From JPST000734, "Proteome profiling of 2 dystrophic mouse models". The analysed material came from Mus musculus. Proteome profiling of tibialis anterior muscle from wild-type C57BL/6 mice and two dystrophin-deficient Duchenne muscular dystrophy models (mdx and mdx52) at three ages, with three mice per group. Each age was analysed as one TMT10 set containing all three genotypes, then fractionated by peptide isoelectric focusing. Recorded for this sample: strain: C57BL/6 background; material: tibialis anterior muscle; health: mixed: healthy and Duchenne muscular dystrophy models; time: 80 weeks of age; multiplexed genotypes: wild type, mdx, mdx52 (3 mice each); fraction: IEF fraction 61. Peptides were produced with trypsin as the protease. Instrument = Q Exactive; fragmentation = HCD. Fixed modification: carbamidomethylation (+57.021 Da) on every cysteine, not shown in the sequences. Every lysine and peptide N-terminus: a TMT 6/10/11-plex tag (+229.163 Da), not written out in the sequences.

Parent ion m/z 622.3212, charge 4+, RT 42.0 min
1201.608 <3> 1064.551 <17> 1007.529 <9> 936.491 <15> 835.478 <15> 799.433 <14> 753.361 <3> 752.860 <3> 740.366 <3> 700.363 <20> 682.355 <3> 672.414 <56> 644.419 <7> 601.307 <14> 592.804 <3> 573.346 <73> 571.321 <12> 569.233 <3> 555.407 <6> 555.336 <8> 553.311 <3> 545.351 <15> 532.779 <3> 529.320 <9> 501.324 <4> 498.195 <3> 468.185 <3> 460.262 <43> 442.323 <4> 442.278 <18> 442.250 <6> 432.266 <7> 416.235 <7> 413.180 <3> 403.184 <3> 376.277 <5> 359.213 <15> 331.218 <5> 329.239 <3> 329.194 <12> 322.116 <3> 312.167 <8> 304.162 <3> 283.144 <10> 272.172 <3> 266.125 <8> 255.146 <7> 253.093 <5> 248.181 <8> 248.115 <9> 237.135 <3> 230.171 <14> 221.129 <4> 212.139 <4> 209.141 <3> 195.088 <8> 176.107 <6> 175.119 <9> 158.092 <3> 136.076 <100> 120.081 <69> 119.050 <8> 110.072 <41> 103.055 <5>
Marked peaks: y1 +R (175.119), y2 +P (272.172), y3 +G (329.194), y4 +L (442.278), y5 +E (571.321), y6 +E (700.363), y7 +V (799.433), y8 +H (936.491), y9 +A (1007.529), y10 +G (1064.551), y10^2 (532.779), y11 +H (1201.608), y11^2 (601.307), y14^2 +TSD (752.860), b1 +E (359.213), b2 +T (460.262), b3 +L (573.346), b4 +V (672.414), b5 +Y (835.478), b11^2 (740.366), y1-NH3 (158.092), y2-NH3 (255.146), y3-NH3 (312.167), y5-H2O (553.311), y6-H2O (682.355), b2-H2O (442.250), b3-H2O (555.336), a1 (331.218), a2 (432.266), a3 (545.351), a4 (644.419), internal HG (195.088), internal HV-CO (209.141), internal HV (237.135), internal DH (253.093), internal HGA (266.125), internal HGAH (403.184), H immonium (110.072), F immonium (120.081), Y immonium (136.076), cleaved tag (230.171), y14^2 13C (753.361)
ID: ETLVYFTSDHGAHVEELGPR
Reliability: 99%
Other possibilities: none close
Molecular formula: C108[13C]4H169N28[15N]O35 | Monoisotopic mass: 2485.2440 Da | Mass error: +4.7 ppm | Protein's organism: Mus musculus | Residues the ladder does not order: T7-D9